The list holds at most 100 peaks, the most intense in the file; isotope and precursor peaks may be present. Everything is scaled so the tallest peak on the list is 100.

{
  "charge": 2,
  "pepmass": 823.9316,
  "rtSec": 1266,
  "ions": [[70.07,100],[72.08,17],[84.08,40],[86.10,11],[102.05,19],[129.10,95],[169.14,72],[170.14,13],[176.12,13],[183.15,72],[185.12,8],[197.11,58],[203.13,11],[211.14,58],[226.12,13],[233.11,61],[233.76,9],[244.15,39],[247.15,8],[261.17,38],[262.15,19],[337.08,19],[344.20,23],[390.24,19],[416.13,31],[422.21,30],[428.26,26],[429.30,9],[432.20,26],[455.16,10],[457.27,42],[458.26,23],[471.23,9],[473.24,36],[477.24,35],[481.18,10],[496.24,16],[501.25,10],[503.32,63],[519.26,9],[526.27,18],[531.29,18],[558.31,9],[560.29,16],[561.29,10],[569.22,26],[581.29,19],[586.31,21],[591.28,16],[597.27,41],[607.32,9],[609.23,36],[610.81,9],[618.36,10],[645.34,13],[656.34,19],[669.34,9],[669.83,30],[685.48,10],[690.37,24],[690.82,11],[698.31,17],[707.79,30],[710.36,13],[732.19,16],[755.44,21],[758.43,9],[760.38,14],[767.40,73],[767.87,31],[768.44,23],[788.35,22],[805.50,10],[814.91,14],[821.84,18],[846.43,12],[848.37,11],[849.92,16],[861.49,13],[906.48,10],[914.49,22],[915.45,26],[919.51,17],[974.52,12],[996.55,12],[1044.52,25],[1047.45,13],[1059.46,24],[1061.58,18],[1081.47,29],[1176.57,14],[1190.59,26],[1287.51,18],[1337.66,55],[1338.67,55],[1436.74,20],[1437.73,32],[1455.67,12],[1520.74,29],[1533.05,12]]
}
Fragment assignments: 262.15 y2 +DK, 390.24 y3 +K, 503.32 y4 +L, 618.36 y5 +D, 974.52 y8 +LQD, 1061.58 y9 +S, 531.29 y9 2+, 1190.59 y10 +E, 1337.66 y11 +F, 669.34 y11 2+, 1436.74 y12 +V, 767.40 y13 2+ +P, 211.14 b2 +LP, 457.27 b4 +VF, 586.31 b5 +E, 914.49 b8 +SLQ, 129.10 y1-H2O, 422.21 y7-H2O 2+, 1044.52 y9-NH3, 710.36 y12-NH3 2+, 758.43 y13-H2O 2+, 768.44 b7-H2O, 183.15 a2, 814.91 p-H2O 2+, 344.20 int. PVF, 477.24 int. FESL, 70.07 immonium P, 72.08 immonium V, 84.08 immonium K-NH3, 86.10 immonium L/I, 1338.67 y11 isotope, 1437.73 y12 isotope
Ranking:
* LPVFESLQDDLKDK (confidence 99%)
Modified residues: none
Chemical formula: C74H119N17O25
Theoretical neutral mass: 1645.8563 Da
Error: -4.6 ppm
Backbone bonds with an ion: 11 of 13
Source protein: Apoptosis-inducing factor 1, mitochondrial (LOC412212, A0A7M7GQU6)
Termini: one end was not made by the enzyme

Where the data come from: Biological source: Apis mellifera. Recorded for this sample: material: sperm; time: adult male, 2-3 weeks after emergence; method: MudPIT, strong cation exchange then C18, Agilent QTOF. Protein cleavage by trypsin.